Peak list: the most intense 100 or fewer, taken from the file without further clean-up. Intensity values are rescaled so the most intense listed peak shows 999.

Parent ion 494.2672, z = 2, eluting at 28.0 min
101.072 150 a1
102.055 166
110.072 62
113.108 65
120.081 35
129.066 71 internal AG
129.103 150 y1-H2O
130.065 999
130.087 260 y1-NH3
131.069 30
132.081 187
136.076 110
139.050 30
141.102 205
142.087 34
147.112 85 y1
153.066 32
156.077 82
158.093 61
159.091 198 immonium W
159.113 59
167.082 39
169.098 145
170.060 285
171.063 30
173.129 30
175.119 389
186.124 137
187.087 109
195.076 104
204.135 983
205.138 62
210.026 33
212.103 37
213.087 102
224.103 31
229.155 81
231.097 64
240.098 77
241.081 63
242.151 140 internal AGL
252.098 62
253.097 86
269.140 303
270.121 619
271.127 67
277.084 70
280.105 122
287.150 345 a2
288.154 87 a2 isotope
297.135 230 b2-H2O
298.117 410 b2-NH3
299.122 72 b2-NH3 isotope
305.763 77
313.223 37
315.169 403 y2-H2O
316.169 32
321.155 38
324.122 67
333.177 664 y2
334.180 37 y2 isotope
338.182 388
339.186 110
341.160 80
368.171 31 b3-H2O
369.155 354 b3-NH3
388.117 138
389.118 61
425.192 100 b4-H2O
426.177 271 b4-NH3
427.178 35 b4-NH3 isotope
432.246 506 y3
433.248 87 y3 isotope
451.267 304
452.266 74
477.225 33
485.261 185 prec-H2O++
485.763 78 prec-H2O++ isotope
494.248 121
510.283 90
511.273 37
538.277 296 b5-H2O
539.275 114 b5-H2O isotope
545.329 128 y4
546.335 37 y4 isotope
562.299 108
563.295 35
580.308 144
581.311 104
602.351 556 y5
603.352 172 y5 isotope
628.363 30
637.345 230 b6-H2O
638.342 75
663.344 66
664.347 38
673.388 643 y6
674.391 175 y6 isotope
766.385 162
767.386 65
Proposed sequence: QWAGLVE(+57.02)K
Confidence: 65%
Not ruled out: QWAGLVEK(+57.02) (confidence 10%)
Measured neutral mass: 986.520 Da

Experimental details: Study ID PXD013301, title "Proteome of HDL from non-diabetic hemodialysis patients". Sample organism: Homo sapiens. Experimental condition: material: HDL from plasma; clinical group: healthy control (potential kidney donor). The digestion used trypsin. MS/MS acquired on Q Exactive.